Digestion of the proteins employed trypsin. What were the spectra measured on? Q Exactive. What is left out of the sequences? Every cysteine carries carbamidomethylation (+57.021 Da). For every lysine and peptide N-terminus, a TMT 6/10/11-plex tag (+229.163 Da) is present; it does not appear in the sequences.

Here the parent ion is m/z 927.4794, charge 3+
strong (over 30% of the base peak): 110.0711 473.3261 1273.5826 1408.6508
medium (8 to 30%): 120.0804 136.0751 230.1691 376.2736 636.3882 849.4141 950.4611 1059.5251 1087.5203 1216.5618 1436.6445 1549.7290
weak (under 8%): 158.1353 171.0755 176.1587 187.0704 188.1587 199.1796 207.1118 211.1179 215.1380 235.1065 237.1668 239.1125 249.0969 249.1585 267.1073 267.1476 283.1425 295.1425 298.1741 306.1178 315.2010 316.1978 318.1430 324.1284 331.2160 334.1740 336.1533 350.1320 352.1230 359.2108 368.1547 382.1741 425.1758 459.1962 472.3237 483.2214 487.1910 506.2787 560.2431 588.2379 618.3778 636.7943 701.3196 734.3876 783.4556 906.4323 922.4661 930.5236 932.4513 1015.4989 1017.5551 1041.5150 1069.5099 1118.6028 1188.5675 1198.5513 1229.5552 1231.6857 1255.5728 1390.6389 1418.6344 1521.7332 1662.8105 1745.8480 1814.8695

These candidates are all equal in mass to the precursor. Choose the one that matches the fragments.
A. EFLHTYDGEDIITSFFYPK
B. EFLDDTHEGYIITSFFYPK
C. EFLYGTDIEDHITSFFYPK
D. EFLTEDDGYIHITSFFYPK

EFLDDTHEGYIITSFFYPK, choice B.

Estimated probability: 99%
Fragment ions: 473.3261 is y2, 110.0711 is Imm-H, 1273.5826 is b9, 1408.6508 is a10, 1216.5618 is b8, 1436.6445 is b10, 230.1691 is intact tag, 1087.5203 is b7, 376.2736 is y1, 849.4141 is b5, 636.3882 is y3, 950.4611 is b6, 136.0751 is Imm-Y, 1059.5251 is a7, 1549.7290 is b11, 120.0804 is Imm-F, 783.4556 is y4, 239.1125 is internal-TH, 734.3876 is b4, 359.2108 is b1, 1069.5099 is b7-H2O, 1118.6028 is y7, 1188.5675 is a8, 1017.5551 is y6, 1521.7332 is a11, 930.5236 is y5, 506.2787 is b2, 1255.5728 is b9-H2O, 267.1073 is internal-HE, 1231.6857 is y8, 425.1758 is internal-THEG, 932.4513 is b6-H2O, 318.1430 is internal-TSF-H2O, 368.1547 is internal-THE, 350.1320 is internal-EGY, 235.1065 is internal-SF, 1662.8105 is b12, 324.1284 is internal-HEG, 336.1533 is internal-TSF, 1198.5513 is b8-H2O, 306.1178 is internal-HEG-H2O, 1745.8480 is b13-H2O, 382.1741 is internal-SFF, 618.3778 is y3-H2O, 331.2160 is a1, 211.1179 is internal-TH-CO, 267.1476 is internal-FF-CO, 295.1425 is internal-FF, 1418.6344 is b10-H2O, 207.1118 is internal-SF-CO, 215.1380 is internal-IT, 249.0969 is internal-HE-H2O, 187.0704 is internal-EG, 237.1668 is y2²⁺, 1015.4989 is y15-NH3²⁺, 334.1740 is internal-GYI, 483.2214 is internal-TSFF, 487.1910 is internal-HEGY, 922.4661 is a6